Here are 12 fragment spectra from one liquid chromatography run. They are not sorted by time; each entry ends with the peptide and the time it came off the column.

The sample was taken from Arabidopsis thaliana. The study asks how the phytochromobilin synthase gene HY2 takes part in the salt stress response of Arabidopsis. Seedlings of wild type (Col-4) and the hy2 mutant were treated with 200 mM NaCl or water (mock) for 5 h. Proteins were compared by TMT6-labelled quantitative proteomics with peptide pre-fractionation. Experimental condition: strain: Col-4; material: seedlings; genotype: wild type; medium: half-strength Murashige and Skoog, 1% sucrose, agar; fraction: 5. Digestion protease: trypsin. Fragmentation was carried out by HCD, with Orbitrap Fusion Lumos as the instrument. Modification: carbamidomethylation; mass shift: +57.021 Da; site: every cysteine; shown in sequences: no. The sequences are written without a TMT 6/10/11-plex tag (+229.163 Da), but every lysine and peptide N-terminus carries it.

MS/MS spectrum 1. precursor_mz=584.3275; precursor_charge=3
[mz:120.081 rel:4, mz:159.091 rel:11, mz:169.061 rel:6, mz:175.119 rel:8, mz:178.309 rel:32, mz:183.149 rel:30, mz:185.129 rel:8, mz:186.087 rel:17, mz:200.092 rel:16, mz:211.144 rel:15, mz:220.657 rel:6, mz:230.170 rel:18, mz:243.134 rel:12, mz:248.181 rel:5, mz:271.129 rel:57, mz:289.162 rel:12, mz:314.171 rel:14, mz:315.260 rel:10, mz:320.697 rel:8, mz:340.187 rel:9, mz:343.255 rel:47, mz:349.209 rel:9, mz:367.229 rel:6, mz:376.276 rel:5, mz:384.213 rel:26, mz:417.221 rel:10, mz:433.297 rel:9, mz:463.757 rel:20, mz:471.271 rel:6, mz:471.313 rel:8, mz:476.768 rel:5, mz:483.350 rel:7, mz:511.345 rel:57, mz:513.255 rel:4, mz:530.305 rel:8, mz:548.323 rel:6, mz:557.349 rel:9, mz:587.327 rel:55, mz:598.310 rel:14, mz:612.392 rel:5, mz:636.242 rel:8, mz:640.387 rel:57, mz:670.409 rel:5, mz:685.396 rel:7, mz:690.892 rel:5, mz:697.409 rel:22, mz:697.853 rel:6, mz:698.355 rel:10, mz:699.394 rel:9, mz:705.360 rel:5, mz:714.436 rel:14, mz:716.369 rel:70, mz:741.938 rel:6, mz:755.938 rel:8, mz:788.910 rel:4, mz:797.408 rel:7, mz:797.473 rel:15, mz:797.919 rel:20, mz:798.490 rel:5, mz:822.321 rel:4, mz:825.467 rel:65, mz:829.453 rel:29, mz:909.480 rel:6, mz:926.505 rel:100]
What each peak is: 175.119 is y1, 289.162 is y3, 417.221 is y4, 530.305 is y5, 587.327 is y6, 716.369 is y7, 829.453 is y8, 926.505 is y9, 463.757 is y9²⁺, 343.255 is b1, 511.345 is b3, 640.387 is b4, 697.409 is b5, 825.467 is b6, 698.355 is y7-H2O, 909.480 is y9-NH3, 315.260 is a1, 483.350 is a3, 612.392 is a4, 797.473 is a6, 183.149 is int PL-CO, 186.087 is int GQ, 211.144 is int PL, 243.134 is int LE, 340.187 is int PLE, 230.170 is tag ion
ID: LPAEGQPLEGLQGGR
ID confidence: confident, 99%
Runners-up: n/a
RT (min): 66.6

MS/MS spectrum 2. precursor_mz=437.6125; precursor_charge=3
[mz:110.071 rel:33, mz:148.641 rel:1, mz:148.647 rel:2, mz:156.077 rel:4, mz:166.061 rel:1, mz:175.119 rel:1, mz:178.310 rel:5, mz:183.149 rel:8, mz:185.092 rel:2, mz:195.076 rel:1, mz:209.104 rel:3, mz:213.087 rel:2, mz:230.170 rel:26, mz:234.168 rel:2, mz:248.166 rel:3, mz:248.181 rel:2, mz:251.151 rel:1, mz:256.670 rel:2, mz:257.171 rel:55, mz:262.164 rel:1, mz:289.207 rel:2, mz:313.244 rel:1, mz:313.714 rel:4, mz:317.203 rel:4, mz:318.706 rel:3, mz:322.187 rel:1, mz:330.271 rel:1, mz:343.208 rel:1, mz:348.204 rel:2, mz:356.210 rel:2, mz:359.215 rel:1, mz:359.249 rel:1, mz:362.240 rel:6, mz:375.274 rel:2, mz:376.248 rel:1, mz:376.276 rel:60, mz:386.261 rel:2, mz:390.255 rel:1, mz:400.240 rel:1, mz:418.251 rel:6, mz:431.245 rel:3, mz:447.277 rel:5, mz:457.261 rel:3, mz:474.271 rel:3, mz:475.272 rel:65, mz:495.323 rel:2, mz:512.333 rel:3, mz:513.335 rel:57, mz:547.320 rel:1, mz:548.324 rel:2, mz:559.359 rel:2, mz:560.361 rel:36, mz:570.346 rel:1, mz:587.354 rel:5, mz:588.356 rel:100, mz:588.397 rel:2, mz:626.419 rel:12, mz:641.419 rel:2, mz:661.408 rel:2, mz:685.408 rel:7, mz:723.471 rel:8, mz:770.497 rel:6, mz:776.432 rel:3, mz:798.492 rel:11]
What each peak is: 376.276 is y1, 513.335 is y2, 257.171 is y2²⁺, 626.419 is y3, 313.714 is y3²⁺, 723.471 is y4, 362.240 is y4²⁺, 317.203 is b1, 418.251 is b2, 475.272 is b3, 588.356 is b4, 685.408 is b5, 798.492 is b6, 359.249 is y1-NH3, 495.323 is y2-H2O, 400.240 is b2-H2O, 457.261 is b3-H2O, 570.346 is b4-H2O, 289.207 is a1, 390.255 is a2, 447.277 is a3, 560.361 is a4, 770.497 is a6, 251.151 is int LH, 348.204 is int PLH, 110.071 is immonium H, 230.170 is tag ion
ID: STGLPLHK
ID confidence: confident, 99%
Runners-up: n/a
RT (min): 38.0

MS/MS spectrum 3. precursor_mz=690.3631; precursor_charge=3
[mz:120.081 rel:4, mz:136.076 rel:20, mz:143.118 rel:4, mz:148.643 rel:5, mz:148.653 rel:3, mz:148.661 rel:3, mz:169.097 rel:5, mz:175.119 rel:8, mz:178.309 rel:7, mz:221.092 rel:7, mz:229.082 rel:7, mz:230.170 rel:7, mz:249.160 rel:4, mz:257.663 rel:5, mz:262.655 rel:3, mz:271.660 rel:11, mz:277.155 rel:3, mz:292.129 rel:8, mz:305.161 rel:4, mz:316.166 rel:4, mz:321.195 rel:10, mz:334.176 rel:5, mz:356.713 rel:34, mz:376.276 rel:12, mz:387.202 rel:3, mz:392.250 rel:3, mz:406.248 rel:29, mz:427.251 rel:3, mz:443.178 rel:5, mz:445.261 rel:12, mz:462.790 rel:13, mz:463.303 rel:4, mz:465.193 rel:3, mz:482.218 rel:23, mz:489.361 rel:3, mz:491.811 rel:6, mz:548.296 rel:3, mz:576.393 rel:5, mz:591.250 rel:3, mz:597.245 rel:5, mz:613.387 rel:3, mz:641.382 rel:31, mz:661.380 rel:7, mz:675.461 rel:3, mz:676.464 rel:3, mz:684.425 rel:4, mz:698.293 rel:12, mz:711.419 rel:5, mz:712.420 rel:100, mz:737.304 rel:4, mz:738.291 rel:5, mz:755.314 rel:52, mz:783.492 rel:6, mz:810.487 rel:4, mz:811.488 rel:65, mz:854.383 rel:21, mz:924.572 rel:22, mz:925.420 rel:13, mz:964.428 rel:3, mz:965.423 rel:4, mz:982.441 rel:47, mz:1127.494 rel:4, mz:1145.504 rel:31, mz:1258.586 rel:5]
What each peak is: 175.119 is y1, 482.218 is y3, 597.245 is y4, 698.293 is y5, 755.314 is y6, 854.383 is y7, 925.420 is y8, 982.441 is y9, 1145.504 is y10, 1258.586 is y11, 445.261 is b3, 641.382 is b5, 712.420 is b6, 811.488 is b7, 924.572 is b8, 305.161 is y2-NH3, 465.193 is y3-NH3, 737.304 is y6-H2O, 738.291 is y6-NH3, 964.428 is y9-H2O, 965.423 is y9-NH3, 1127.494 is y10-H2O, 427.251 is b3-H2O, 613.387 is a5, 684.425 is a6, 783.492 is a7, 221.092 is int YG, 249.160 is int LY-CO, 277.155 is int LY, 292.129 is int YGA, 334.176 is int LYG, 120.081 is immonium F, 136.076 is immonium Y, 230.170 is tag ion
ID: AGSPVAVLYGAVGTDCFR
ID confidence: confident, 99%
Runners-up: n/a
RT (min): 94.9

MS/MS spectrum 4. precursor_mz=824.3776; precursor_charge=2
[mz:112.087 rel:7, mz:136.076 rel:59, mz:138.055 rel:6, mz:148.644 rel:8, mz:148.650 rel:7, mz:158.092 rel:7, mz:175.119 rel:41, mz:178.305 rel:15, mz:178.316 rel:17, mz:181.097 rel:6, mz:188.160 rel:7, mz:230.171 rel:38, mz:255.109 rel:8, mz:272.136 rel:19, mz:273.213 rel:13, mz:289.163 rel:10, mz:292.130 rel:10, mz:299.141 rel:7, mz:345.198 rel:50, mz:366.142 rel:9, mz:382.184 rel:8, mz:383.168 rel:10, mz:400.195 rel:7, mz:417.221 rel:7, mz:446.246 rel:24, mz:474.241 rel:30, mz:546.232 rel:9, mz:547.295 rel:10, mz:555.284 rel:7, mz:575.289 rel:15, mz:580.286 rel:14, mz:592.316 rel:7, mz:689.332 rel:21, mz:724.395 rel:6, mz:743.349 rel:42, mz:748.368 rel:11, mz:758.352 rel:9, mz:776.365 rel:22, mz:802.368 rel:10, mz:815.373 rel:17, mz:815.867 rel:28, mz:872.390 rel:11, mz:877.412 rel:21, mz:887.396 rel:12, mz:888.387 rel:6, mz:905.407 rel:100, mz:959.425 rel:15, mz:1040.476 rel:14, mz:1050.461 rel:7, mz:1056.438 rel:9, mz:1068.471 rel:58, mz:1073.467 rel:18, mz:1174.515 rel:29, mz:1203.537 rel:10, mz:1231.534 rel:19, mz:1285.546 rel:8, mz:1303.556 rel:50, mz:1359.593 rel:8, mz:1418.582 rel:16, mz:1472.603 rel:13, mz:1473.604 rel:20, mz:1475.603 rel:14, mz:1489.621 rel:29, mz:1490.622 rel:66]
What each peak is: 175.119 is y1, 289.163 is y2, 417.221 is y3, 580.286 is y4, 743.349 is y5, 872.390 is y6, 959.425 is y7, 1073.467 is y8, 1174.515 is y9, 1303.556 is y10, 345.198 is b1, 474.241 is b2, 575.289 is b3, 689.332 is b4, 776.365 is b5, 905.407 is b6, 1068.471 is b7, 1231.534 is b8, 1359.593 is b9, 158.092 is y1-NH3, 272.136 is y2-NH3, 400.195 is y3-NH3, 1056.438 is y8-NH3, 1285.546 is y10-H2O, 758.352 is b5-H2O, 887.396 is b6-H2O, 888.387 is b6-NH3, 1050.461 is b7-H2O, 446.246 is a2, 547.295 is a3, 748.368 is a5, 877.412 is a6, 1040.476 is a7, 1203.537 is a8, 815.373 is precursor-H2O²⁺, 815.867 is precursor-NH3²⁺, 292.130 is int YQ, 112.087 is immonium R-NH3, 136.076 is immonium Y, 230.171 is tag ion
ID: DETNSEYYQNR
ID confidence: confident, 99%
Runners-up: n/a
RT (min): 23.6

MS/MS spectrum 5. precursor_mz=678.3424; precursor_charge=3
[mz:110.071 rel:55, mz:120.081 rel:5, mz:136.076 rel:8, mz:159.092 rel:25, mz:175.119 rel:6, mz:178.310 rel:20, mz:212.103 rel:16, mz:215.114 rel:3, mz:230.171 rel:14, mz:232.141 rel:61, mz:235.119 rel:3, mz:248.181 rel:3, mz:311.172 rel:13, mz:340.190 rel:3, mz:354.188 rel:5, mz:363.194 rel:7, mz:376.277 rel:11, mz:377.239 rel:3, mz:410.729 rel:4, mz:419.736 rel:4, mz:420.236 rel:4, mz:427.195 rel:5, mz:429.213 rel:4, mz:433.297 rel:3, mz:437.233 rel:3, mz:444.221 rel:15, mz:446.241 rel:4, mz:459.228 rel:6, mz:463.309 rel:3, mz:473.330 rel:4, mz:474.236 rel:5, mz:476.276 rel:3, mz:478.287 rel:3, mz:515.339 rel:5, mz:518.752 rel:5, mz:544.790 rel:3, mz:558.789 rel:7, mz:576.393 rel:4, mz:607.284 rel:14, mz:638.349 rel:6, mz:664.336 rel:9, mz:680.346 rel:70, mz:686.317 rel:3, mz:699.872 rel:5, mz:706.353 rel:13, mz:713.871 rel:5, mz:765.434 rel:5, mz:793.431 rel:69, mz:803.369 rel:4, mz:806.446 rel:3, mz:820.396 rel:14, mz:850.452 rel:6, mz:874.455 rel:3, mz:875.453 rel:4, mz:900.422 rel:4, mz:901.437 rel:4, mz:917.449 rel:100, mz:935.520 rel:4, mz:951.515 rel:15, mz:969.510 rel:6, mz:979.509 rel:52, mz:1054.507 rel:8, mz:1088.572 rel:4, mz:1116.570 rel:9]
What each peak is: 175.119 is y1, 232.141 is y2, 444.221 is y4, 607.284 is y5, 706.353 is y6, 820.396 is y7, 917.449 is y8, 459.228 is y8²⁺, 1054.507 is y9, 377.239 is b1, 478.287 is b2, 680.346 is b4, 793.431 is b5, 979.509 is b6, 1116.570 is b7, 558.789 is b7²⁺, 664.336 is b9²⁺, 713.871 is b10²⁺, 901.437 is b13²⁺, 215.114 is y2-NH3, 427.195 is y4-NH3, 803.369 is y7-NH3, 900.422 is y8-NH3, 518.752 is y9-H2O²⁺, 765.434 is a5, 951.515 is a6, 1088.572 is a7, 212.103 is int PN, 235.119 is int HP, 311.172 is int PNV, 437.233 is int IWH, 474.236 is int PNVY, 686.317 is int PNVYPD, 110.071 is immonium H, 120.081 is immonium F, 136.076 is immonium Y, 159.092 is immonium W, 230.171 is tag ion
ID: FTSDIWHPNVYPDGR
ID confidence: confident, 99%
Runners-up: n/a
RT (min): 81.6

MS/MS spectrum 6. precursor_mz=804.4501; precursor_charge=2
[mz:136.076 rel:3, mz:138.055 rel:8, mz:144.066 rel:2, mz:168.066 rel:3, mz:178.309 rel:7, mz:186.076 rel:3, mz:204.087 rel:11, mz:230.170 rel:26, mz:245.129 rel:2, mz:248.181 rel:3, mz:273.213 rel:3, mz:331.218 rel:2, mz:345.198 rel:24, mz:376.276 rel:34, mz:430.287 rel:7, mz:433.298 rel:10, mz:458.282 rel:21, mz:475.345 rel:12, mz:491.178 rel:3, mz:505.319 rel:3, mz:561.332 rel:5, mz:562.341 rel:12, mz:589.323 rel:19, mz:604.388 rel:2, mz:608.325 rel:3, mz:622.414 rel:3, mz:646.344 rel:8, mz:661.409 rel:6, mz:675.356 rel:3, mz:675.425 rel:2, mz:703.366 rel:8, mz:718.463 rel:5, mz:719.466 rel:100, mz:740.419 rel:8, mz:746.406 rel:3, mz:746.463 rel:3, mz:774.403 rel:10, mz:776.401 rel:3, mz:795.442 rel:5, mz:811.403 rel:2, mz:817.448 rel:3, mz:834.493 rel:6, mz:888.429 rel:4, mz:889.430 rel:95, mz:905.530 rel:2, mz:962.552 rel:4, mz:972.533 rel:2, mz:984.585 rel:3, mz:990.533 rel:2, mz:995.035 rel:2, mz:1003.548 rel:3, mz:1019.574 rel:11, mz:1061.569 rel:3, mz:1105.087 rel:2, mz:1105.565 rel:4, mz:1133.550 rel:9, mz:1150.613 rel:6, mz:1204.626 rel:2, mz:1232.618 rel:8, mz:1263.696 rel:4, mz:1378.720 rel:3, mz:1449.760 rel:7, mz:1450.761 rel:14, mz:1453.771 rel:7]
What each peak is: 376.276 is y1, 475.345 is y2, 622.414 is y3, 719.466 is y4, 834.493 is y5, 905.530 is y6, 962.552 is y7, 1019.574 is y8, 1150.613 is y9, 1263.696 is y10, 345.198 is b1, 458.282 is b2, 589.323 is b3, 646.344 is b4, 703.366 is b5, 774.403 is b6, 889.430 is b7, 1133.550 is b9, 1232.618 is b10, 430.287 is a2, 561.332 is a3, 746.406 is a6, 1204.626 is a10, 795.442 is precursor-H2O²⁺, 245.129 is int PF, 230.170 is tag ion
ID: DLMGGADPFVK
ID confidence: confident, 99%
Runners-up: n/a
RT (min): 85.2

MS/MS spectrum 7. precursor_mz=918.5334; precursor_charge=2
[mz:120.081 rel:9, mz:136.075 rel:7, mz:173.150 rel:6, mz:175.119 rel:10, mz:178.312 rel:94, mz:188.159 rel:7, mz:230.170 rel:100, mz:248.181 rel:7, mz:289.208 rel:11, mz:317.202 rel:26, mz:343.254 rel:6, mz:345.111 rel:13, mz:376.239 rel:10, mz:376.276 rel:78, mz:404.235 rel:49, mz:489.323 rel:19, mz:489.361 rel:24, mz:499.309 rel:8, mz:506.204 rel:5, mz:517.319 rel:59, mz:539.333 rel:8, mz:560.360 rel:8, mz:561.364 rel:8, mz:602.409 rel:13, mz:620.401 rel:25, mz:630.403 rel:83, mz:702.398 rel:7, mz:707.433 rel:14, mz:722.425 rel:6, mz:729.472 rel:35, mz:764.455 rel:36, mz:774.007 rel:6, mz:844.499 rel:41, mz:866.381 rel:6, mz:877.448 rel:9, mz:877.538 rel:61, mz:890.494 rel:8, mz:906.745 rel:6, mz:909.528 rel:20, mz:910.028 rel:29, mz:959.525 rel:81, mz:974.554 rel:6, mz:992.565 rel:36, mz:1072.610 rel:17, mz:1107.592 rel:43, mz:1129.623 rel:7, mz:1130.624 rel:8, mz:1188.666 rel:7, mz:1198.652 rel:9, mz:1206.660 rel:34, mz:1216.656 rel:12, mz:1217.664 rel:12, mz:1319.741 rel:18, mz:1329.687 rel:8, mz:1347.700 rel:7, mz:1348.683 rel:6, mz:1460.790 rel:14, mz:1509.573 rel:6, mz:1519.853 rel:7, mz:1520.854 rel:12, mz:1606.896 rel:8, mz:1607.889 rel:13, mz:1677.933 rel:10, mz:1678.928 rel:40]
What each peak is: 376.276 is y1, 489.361 is y2, 620.401 is y3, 707.433 is y4, 764.455 is y5, 877.538 is y6, 992.565 is y7, 1107.592 is y8, 1206.660 is y9, 1319.741 is y10, 1519.853 is y12, 317.202 is b1, 404.235 is b2, 517.319 is b3, 630.403 is b4, 729.472 is b5, 844.499 is b6, 959.525 is b7, 1072.610 is b8, 1129.623 is b9, 1216.656 is b10, 1347.700 is b11, 1460.790 is b12, 974.554 is y7-H2O, 499.309 is b3-H2O, 1198.652 is b10-H2O, 1329.687 is b11-H2O, 289.208 is a1, 376.239 is a2, 489.323 is a3, 602.409 is a4, 1188.666 is a10, 909.528 is precursor-H2O²⁺, 230.170 is tag ion, 910.028 is precursor-H2O²⁺ isotope, 1130.624 is b9 isotope, 1217.664 is b10 isotope, 1520.854 is y12 isotope
ID: SSLLVDDLGSMLK
ID confidence: confident, 99%
Runners-up: n/a
RT (min): 103.3

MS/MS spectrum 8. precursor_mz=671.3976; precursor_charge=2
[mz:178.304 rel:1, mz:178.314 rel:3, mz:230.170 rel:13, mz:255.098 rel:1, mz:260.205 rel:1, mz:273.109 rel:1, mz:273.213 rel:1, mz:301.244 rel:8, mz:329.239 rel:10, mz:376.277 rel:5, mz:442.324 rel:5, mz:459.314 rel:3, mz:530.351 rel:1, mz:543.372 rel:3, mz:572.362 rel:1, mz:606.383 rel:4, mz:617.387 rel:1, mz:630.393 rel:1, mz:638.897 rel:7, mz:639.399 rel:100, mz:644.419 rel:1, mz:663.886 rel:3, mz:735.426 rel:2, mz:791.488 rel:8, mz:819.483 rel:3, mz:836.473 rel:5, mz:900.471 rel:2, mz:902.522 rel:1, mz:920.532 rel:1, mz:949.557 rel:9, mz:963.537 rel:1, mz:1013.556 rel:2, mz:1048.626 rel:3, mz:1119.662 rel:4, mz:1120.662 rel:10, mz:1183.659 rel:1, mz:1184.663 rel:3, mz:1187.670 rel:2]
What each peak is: 376.277 is y1, 900.471 is y5, 1013.556 is y6, 329.239 is b1, 442.324 is b2, 543.372 is b3, 819.483 is b5, 459.314 is y2-CH4SO, 606.383 is y3-CH4SO, 735.426 is y4-CH4SO, 836.473 is y5-CH4SO, 949.557 is y6-CH4SO, 902.522 is b6-CH4SO, 301.244 is a1, 791.488 is a5, 639.399 is precursor-CH4SO²⁺, 230.170 is tag ion
ID: VLTEFM(+15.99)K
ID confidence: confident, 99%
Runners-up: n/a
RT (min): 71.0

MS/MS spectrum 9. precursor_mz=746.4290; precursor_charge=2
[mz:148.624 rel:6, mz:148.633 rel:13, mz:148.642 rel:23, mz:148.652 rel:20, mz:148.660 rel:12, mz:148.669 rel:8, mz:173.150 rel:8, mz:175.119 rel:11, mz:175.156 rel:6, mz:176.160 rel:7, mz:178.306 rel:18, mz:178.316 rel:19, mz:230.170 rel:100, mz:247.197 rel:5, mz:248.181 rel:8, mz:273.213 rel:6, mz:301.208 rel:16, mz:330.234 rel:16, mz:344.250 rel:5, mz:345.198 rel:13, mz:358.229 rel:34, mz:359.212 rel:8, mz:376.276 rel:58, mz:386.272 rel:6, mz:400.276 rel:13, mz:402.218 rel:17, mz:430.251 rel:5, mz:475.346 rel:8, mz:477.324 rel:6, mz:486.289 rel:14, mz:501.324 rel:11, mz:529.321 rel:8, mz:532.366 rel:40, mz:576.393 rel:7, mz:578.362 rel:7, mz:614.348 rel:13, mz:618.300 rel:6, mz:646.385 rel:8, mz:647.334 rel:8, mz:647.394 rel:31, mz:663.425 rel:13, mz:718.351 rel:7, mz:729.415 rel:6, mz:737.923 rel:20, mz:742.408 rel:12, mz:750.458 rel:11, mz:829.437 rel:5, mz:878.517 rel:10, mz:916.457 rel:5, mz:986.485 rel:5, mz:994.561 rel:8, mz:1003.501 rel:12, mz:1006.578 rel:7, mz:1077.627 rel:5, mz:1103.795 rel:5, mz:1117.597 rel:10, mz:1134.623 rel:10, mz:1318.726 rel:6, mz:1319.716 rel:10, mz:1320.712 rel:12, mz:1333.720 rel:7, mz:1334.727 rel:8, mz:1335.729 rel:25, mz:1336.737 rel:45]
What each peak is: 376.276 is y1, 576.393 is y3, 663.425 is y4, 750.458 is y5, 878.517 is y6, 1006.578 is y7, 358.229 is b1, 486.289 is b2, 614.348 is b3, 742.408 is b4, 829.437 is b5, 1003.501 is b7, 1117.597 is y8-NH3, 986.485 is b7-NH3, 330.234 is a1, 737.923 is precursor-NH3²⁺, 230.170 is tag ion
ID: QQQQSSSIK
ID confidence: confident, 99%
Runners-up: n/a
RT (min): 17.0

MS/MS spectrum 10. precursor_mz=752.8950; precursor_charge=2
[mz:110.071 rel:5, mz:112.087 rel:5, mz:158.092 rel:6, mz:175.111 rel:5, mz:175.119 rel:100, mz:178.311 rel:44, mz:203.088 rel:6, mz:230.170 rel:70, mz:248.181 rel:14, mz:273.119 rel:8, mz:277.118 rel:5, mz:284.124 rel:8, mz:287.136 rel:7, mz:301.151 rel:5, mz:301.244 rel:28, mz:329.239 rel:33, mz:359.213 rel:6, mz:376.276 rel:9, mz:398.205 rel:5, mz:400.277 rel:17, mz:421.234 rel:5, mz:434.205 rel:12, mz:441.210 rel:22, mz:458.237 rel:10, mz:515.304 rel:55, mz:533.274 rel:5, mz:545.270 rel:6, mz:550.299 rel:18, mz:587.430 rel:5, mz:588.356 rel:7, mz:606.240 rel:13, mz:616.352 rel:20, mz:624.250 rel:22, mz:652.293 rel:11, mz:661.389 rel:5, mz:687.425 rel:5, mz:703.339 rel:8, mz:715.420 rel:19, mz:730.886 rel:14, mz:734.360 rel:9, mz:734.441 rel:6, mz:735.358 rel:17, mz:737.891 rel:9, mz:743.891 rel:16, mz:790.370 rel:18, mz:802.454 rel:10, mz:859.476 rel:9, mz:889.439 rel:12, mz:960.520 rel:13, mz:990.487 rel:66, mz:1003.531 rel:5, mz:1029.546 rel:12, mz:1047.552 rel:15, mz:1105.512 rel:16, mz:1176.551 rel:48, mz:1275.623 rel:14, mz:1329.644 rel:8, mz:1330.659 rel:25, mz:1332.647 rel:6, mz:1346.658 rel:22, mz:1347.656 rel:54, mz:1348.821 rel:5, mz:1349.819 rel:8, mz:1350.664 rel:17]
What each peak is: 175.119 is y1, 458.237 is y4, 545.270 is y5, 703.339 is y7, 790.370 is y8, 889.439 is y9, 990.487 is y10, 1105.512 is y11, 1176.551 is y12, 329.239 is b1, 400.277 is b2, 515.304 is b3, 616.352 is b4, 715.420 is b5, 802.454 is b6, 859.476 is b7, 960.520 is b8, 1047.552 is b9, 158.092 is y1-NH3, 273.119 is y2-NH3, 441.210 is y4-NH3, 1029.546 is b9-H2O, 301.244 is a1, 588.356 is a4, 687.425 is a5, 743.891 is precursor-H2O²⁺, 284.124 is int PAD, 112.087 is immonium R-NH3, 230.170 is tag ion
ID: VADTVSGTSPADR
ID confidence: confident, 99%
Runners-up: n/a
RT (min): 27.3

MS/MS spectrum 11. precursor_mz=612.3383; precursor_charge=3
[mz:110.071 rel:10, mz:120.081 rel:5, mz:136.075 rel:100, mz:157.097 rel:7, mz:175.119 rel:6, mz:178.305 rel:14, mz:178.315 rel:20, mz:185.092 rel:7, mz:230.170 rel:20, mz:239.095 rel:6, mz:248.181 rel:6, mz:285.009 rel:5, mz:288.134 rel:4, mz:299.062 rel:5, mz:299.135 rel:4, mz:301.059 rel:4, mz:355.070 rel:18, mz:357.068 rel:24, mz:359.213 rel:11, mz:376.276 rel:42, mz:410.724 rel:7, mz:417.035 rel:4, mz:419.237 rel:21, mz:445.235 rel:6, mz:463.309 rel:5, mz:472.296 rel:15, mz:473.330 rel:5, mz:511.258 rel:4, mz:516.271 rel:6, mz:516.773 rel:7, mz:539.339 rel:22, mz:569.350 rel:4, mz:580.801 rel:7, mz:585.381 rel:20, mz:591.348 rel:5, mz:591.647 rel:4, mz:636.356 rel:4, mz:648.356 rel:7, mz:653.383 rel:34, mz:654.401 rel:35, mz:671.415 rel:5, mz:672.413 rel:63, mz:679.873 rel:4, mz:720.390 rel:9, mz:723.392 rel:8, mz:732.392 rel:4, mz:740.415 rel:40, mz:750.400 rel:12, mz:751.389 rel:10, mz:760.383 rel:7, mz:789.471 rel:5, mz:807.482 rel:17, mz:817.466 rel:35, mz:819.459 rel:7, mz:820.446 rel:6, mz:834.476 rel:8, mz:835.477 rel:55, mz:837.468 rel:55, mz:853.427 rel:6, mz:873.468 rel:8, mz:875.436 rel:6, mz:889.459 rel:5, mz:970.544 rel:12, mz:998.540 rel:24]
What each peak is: 376.276 is y1, 539.339 is y2, 653.383 is y3, 740.415 is y4, 837.468 is y5, 419.237 is y5²⁺, 359.213 is b1, 472.296 is b2, 585.381 is b3, 672.413 is b4, 835.477 is b5, 998.540 is b6, 636.356 is y3-NH3, 723.392 is y4-NH3, 819.459 is y5-H2O, 820.446 is y5-NH3, 410.724 is y5-NH3²⁺, 654.401 is b4-H2O, 817.466 is b5-H2O, 807.482 is a5, 970.544 is a6, 157.097 is int PS-CO, 185.092 is int PS, 299.135 is int PSN, 136.075 is immonium Y, 230.170 is tag ion
ID: EILSYYPSNYK
ID confidence: confident, 99%
Runners-up: n/a
RT (min): 79.9

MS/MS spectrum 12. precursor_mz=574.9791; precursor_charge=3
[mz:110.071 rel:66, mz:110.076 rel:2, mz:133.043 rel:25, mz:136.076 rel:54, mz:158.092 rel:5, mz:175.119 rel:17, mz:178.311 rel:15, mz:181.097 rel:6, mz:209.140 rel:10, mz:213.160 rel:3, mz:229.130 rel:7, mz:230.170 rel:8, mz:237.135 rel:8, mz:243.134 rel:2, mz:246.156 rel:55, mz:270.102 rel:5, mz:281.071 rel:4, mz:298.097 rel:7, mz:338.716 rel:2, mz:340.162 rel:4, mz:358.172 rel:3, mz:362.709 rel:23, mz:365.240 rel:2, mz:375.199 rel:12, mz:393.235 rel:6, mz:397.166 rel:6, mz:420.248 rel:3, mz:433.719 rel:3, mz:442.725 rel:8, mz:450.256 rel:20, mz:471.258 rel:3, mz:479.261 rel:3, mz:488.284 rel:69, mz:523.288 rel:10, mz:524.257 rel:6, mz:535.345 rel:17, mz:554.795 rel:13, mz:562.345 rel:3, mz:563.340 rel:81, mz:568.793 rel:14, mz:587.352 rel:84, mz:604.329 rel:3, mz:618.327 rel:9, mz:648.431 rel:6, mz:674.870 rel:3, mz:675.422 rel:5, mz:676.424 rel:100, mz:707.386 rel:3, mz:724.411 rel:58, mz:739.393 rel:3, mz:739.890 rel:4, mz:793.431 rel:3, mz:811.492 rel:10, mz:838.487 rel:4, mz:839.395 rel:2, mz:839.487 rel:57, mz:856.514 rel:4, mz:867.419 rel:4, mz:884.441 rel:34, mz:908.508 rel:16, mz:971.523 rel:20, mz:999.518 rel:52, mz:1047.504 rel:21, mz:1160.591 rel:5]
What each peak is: 175.119 is y1, 246.156 is y2, 375.199 is y3, 488.284 is y4, 587.352 is y5, 724.411 is y6, 362.709 is y6²⁺, 884.441 is y7, 442.725 is y7²⁺, 1047.504 is y8, 524.257 is y8²⁺, 1160.591 is y9, 393.235 is b1, 450.256 is b2, 563.340 is b3, 676.424 is b4, 839.487 is b5, 999.518 is b6, 568.793 is b7²⁺, 618.327 is b8²⁺, 674.870 is b9²⁺, 739.393 is b10²⁺, 158.092 is y1-NH3, 229.130 is y2-NH3, 358.172 is y3-NH3, 471.258 is y4-NH3, 707.386 is y6-NH3, 867.419 is y7-NH3, 433.719 is y7-H2O²⁺, 365.240 is a1, 535.345 is a3, 648.431 is a4, 811.492 is a5, 971.523 is a6, 209.140 is int HV-CO, 213.160 is int VI, 237.135 is int HV, 243.134 is int IE, 270.102 is int CH-CO, 298.097 is int CH, 397.166 is int CHV, 479.261 is int HVIE, 110.071 is immonium H, 133.043 is immonium C(cam), 136.076 is immonium Y, 230.170 is tag ion, 739.890 is b10²⁺ isotope
ID: YGILYCHVIEAR
ID confidence: confident, 99%
Runners-up: n/a
RT (min): 74.3